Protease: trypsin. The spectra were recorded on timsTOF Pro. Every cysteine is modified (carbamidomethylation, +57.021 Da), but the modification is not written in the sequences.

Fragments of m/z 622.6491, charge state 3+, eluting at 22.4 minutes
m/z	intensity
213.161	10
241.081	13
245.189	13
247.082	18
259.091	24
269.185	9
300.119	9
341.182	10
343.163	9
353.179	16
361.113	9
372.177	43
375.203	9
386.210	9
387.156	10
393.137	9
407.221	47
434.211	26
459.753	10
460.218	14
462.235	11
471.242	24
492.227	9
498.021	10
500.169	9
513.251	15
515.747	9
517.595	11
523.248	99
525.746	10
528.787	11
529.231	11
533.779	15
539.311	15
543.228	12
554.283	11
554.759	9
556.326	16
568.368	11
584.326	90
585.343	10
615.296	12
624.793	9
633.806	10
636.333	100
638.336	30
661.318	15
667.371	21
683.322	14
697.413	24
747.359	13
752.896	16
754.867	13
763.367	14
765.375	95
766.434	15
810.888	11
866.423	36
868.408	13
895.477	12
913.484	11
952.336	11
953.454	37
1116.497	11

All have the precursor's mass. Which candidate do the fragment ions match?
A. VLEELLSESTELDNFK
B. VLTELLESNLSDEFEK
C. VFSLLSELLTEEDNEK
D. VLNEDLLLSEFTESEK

Answer: A (VLEELLSESTELDNFK).

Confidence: confident, 99%
Explained peaks:
* 213.161 = b2
* 241.081 = int EE-H2O
* 259.091 = int EE
* 372.177 = int LEE
* 471.242 = b4
* 523.248 = y4
* 584.326 = b5
* 636.333 = y5
* 697.413 = b6
* 747.359 = y6-H2O
* 765.375 = y6
* 766.434 = b7-H2O
* 866.423 = y7
* 895.477 = b8-H2O
* 913.484 = b8
* 953.454 = y8